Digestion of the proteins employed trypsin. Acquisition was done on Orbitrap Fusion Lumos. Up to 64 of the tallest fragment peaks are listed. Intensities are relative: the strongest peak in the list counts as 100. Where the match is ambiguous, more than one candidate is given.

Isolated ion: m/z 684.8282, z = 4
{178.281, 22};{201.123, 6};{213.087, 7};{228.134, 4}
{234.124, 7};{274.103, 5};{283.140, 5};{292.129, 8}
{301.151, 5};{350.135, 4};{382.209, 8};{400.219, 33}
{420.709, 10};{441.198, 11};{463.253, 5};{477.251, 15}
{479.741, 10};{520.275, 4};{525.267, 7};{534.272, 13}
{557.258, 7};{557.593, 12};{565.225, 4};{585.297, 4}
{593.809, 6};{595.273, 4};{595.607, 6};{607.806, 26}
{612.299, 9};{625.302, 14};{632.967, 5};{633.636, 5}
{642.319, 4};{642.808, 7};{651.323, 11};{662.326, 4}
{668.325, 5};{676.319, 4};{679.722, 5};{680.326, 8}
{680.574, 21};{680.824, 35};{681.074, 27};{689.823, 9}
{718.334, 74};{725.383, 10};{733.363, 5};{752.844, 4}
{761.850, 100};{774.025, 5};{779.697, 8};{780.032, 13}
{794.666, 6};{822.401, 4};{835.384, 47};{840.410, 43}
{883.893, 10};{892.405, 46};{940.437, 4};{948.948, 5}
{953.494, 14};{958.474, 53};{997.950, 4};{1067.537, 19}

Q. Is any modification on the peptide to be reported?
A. No modifications to list.

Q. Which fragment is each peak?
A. PD internal = 213.087, LN internal = 228.134, SGE internal = 274.103, b3-H2O+ = 283.140, YQ internal = 292.129, b3+ = 301.151, GEY internal = 350.135, b4-H2O+ = 382.209, b4+ = 400.219, b8++ = 420.709, PDID internal = 441.198, b9++ = 477.251, y8++ = 479.741, y4+ = 525.267, b10++ = 534.272, y14+++ = 557.258, y14+++ M+1 = 557.593, y15+++ = 595.273, y15+++ M+1 = 595.607, b11++ = 607.806, b6+ = 612.299, y10++ = 625.302, y16+++ = 632.967, b12-H2O++ = 642.319, b12-NH3++ = 642.808, b12++ = 651.323, y5+ = 662.326, PDIDLN internal = 668.325, p-H2O++++ = 680.326, p-NH3++++ = 680.574, y11-H2O++ = 680.824, y11++ = 689.823, y12++ = 718.334, b7+ = 725.383, y6+ = 733.363, y13-H2O++ = 752.844, y13++ = 761.850, y20+++ = 779.697, y20+++ M+1 = 780.032, b8-H2O+ = 822.401, y14++ = 835.384, b8+ = 840.410, y15-NH3++ = 883.893, y15++ = 892.405, y16-NH3++ = 940.437, y16++ = 948.948, b9+ = 953.494, y8+ = 958.474, y17-NH3++ = 997.950, b10+ = 1067.537

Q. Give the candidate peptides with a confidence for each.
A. GDKVPDIDLNFSGEYQPQAHNYTK
Probability: 0.99

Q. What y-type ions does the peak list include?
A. y4, y5, y6, y8, y10, y11, y12, y13, y14, y15, y16 and y20.

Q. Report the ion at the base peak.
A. The peak at m/z 761.850 belongs to y13++, i.e. the last 13 residues (SGEYQPQAHNYTK), charge 2+.

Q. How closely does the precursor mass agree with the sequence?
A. The expected m/z is 684.8280, making the error +0.4 ppm.

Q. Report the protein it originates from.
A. DNA polymerase III PolC-type (polC, P13267), residues 961 to 984.